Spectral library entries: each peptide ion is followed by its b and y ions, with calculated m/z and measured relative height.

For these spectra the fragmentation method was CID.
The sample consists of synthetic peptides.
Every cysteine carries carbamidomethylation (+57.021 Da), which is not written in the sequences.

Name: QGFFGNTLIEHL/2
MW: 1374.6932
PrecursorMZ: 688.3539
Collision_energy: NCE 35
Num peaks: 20
269.161 17 y_2
333.156 14 b_3
398.203 10 y_3
448.745 7 y_8(2+)
480.224 21 b_4
511.287 69 y_4
522.280 24 y_9(2+)
537.246 14 b_5
595.814 45 y_10(2+)
622.807 24 b_11(2+)
624.372 45 y_5
651.289 31 b_6
725.419 17 y_6
839.462 21 y_7
865.420 7 b_8
896.484 100 y_8
1043.552 31 y_9
1107.547 10 b_10
1190.620 7 y_10
1247.642 10 y_11

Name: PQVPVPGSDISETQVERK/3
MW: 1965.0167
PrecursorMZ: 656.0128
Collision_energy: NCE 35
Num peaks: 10
226.119 11 b_2
325.187 13 b_3
521.308 2 b_5
545.299 1 y_9(2+)
646.328 1 y_11(2+)
723.365 21 y_13(2+)
772.899 1 y_14(2+)
821.426 100 y_15(2+)
870.960 34 y_16(2+)
934.989 1 y_17(2+)

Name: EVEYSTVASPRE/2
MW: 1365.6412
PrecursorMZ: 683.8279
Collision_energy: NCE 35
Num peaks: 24
229.118 4 b_2
304.162 2 y_2
329.680 5 y_6(2+)
358.161 8 b_3
380.203 2 y_7(2+)
401.214 45 y_3
488.246 100 y_4
505.251 2 y_9(2+)
521.224 12 b_4
559.283 88 y_5
569.772 11 y_10(2+)
608.256 14 b_5
610.301 32 b_11(2+)
619.307 22 y_11(2+)
658.352 30 y_6
709.304 5 b_6
759.400 19 y_7
808.372 27 b_7
846.432 21 y_8
879.409 38 b_8
966.441 19 b_9
1009.495 15 y_9
1138.537 10 y_10
1219.595 5 b_11

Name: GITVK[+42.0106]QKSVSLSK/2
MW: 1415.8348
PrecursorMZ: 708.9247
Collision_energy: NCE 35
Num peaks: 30
234.145 12 y_2
272.160 7 b_3
347.229 7 y_3
371.229 7 b_4
399.248 2 b_7(2+)
434.261 25 y_4
438.761 1 y_8(2+)
442.764 1 b_8(2+)
523.814 34 y_9(2+)
533.329 10 y_5
535.814 1 b_10(2+)
541.334 6 b_5
573.348 33 y_10(2+)
592.356 2 b_11(2+)
620.361 37 y_6
623.872 100 y_11(2+)
635.872 3 b_12(2+)
669.393 7 b_6
680.414 3 y_12(2+)
748.456 28 y_7
797.488 5 b_7
876.515 36 y_8
884.520 9 b_8
983.588 16 b_9
1046.620 55 y_9
1070.620 11 b_10
1145.689 12 y_10
1183.704 18 b_11
1246.737 9 y_11
1270.737 9 b_12

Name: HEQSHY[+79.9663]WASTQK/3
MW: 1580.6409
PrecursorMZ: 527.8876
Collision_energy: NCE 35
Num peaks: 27
232.129 1 y_4(2+)
241.603 1 b_4(2+)
267.109 18 b_2
267.648 2 y_5(2+)
275.171 4 y_2
310.133 45 b_5(2+)
360.687 2 y_6(2+)
376.219 9 y_3
395.167 4 b_3
431.648 100 b_6(2+)
463.251 24 y_4
482.199 12 b_4
534.288 18 y_5
550.732 14 y_8(2+)
560.206 79 b_8(2+)
594.248 30 y_9(2+)
603.722 14 b_9(2+)
619.258 24 b_5
654.246 13 b_10(2+)
658.277 5 y_10(2+)
718.275 38 b_11(2+)
720.367 63 y_6
722.798 31 y_11(2+)
862.288 12 b_6
963.397 29 y_7
1048.367 3 b_7
1119.404 9 b_8

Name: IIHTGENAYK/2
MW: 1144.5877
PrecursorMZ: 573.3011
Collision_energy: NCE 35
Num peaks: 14
227.175 2 b_2
310.176 2 y_2
364.234 12 b_3
460.217 100 y_8(2+)
465.282 5 b_4
495.256 2 y_4
516.759 8 y_9(2+)
522.303 2 b_5
651.346 1 b_6
681.320 14 y_6
782.368 25 y_7
836.426 2 b_8
919.427 16 y_8
999.489 4 b_9

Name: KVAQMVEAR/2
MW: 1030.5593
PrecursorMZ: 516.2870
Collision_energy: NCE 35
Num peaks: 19
175.119 6 y_1
228.171 5 b_2
246.156 18 y_2
299.208 3 b_3
367.187 2 y_6(2+)
375.199 10 y_3
393.713 1 b_7(2+)
427.266 5 b_4
429.231 2 b_8(2+)
452.239 10 y_8(2+)
474.267 20 y_4
558.307 3 b_5
605.308 31 y_5
657.375 5 b_6
733.366 14 y_6
786.418 15 b_7
804.403 100 y_7
857.455 7 b_8
903.472 44 y_8

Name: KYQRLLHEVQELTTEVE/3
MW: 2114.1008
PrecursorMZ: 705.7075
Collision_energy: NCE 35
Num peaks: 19
247.129 4 y_2
470.280 2 b_7(2+)
477.219 1 y_4
534.801 1 b_8(2+)
576.325 1 b_4
578.267 1 y_5
584.335 2 b_9(2+)
648.365 4 b_10(2+)
657.315 64 y_11(2+)
689.409 1 b_5
691.351 3 y_6
712.886 1 b_11(2+)
769.428 10 b_12(2+)
770.399 3 y_13(2+)
820.393 12 y_7
870.476 9 b_14(2+)
934.997 100 b_15(2+)
984.531 69 b_16(2+)
994.010 2 y_16(2+)

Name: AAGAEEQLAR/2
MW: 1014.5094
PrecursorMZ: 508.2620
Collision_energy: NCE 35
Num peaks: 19
175.119 16 y_1
200.103 16 b_3
246.156 41 y_2
271.140 24 b_4
359.240 27 y_3
373.196 7 y_6(2+)
400.183 25 b_5
408.714 2 y_7(2+)
437.225 79 y_8(2+)
472.743 32 y_9(2+)
487.299 34 y_4
529.225 10 b_6
616.341 65 y_5
657.284 12 b_7
745.384 100 y_6
770.368 24 b_8
816.421 12 y_7
841.405 26 b_9
873.442 73 y_8

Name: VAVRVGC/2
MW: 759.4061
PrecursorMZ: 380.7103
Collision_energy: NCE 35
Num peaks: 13
171.113 36 b_2
179.048 9 y_1
236.070 8 y_2
270.181 4 b_3
295.658 4 y_5(2+)
331.176 3 y_6(2+)
335.138 9 y_3
426.282 9 b_4
491.239 14 y_4
525.351 10 b_5
582.372 12 b_6
590.308 100 y_5
661.345 15 y_6

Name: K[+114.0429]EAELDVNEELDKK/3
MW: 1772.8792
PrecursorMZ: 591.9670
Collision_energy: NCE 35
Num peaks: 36
222.116 1 b_3(2+)
275.208 30 y_2
316.684 1 y_5(2+)
343.179 1 b_5(2+)
372.188 13 b_2
381.206 2 y_6(2+)
390.235 4 y_3
400.693 2 b_6(2+)
438.227 10 y_7(2+)
443.225 6 b_3
450.227 2 b_7(2+)
487.761 72 y_8(2+)
503.319 12 y_4
507.249 2 b_8(2+)
545.275 6 y_9(2+)
571.770 8 b_9(2+)
572.267 10 b_4
601.817 26 y_10(2+)
632.361 15 y_5
636.291 7 b_10(2+)
666.338 12 y_11(2+)
685.352 15 b_5
692.833 4 b_11(2+)
701.857 100 y_12(2+)
750.347 35 b_12(2+)
761.404 14 y_6
766.378 14 y_13(2+)
800.378 45 b_6
814.394 2 b_13(2+)
875.447 22 y_7
899.447 16 b_7
974.515 3 y_8
1013.490 5 b_8
1089.542 2 y_9
1142.532 3 b_9
1271.575 1 b_10

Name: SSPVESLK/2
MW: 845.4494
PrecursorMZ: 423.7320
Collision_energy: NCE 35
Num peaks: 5
147.113 3 y_1
175.071 8 b_2
336.700 100 y_6(2+)
371.193 2 b_4
672.393 26 y_6